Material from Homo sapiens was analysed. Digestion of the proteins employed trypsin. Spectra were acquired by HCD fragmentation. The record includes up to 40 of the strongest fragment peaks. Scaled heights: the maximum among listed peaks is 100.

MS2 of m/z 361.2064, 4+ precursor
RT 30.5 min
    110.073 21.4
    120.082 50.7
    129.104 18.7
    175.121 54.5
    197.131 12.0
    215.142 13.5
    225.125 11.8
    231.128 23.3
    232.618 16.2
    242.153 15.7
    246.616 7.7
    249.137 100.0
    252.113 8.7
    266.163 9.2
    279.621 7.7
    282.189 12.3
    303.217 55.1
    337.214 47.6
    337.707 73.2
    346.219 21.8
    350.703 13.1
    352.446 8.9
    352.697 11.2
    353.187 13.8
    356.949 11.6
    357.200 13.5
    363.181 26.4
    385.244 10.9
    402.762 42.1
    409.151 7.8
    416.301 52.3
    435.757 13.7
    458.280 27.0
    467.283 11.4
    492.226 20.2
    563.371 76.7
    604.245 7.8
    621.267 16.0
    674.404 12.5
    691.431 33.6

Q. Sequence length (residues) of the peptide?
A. Residue count: 11.

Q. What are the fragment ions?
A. 249.137 b2-NH3, 563.371 y4, 337.707 y5-NH3(2+), 303.217 y2, 175.121 y1, 416.301 y3, 120.082 Imm-F, 402.762 y6(2+), 691.431 y5, 458.280 y7-H2O(2+), 363.181 b3-NH3, 346.219 y5(2+), 110.073 Imm-H, 492.226 b4-NH3, 621.267 b5-NH3, 242.153 internal IQ, 357.200 prec-NH3(4+) 13C, 674.404 y5-NH3, 282.189 y4(2+), 356.949 prec-NH3(4+), 467.283 y7(2+), 266.163 b2, 252.113 internal HN, 246.616 b4-NH3(2+)

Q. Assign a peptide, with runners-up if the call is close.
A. KHNEEIQFLKR (prob. 99%)